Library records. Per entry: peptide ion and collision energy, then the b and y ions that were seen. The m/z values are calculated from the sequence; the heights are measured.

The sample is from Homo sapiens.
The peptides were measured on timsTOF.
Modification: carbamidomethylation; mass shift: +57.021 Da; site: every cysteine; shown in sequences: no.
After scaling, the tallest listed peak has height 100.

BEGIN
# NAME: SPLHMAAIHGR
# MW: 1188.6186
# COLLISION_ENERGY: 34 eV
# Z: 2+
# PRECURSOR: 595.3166
#M/Z	relative abundance	Annotation
369.20	100	y3
435.24	14	b4
482.28	34	y4
553.32	44	y5
566.28	41	b5
624.36	31	y6
637.31	36	b6
708.35	15	b7
755.40	46	y7
821.43	30	b8
892.46	15	y8
958.49	34	b9
1005.54	19	y9
END

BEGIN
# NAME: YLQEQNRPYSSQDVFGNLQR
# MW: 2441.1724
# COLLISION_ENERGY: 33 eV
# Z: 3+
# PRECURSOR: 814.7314
#M/Z	relative abundance	Annotation
277.15	14	b2
405.21	52	b3
417.24	47	y7++
530.30	23	y4
534.26	21	b4
582.29	57	y10++
587.33	51	y5
662.31	49	b5
683.82	49	b11++
734.39	50	y6
747.85	90	b12++
755.87	37	y13++
776.36	36	b6
805.37	55	b13++
833.46	38	y7
833.92	82	y14++
854.90	11	b14++
890.94	43	y15++
932.46	35	b7
948.49	33	y8
954.97	30	y16++
1013.97	70	b17++
1019.49	100	y17++
1083.52	66	y18++
1140.06	31	y19++
END

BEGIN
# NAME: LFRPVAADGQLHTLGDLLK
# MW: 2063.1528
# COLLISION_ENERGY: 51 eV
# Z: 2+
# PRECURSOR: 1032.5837
#M/Z	relative abundance	Annotation
373.28	67	y3
417.26	75	b3
545.33	98	y5
658.41	74	y6
755.46	82	b7
759.46	58	y7
870.48	52	b8
896.52	67	y8
927.50	100	b9
1168.65	65	b11
1305.71	79	b12
1576.86	10	b15
END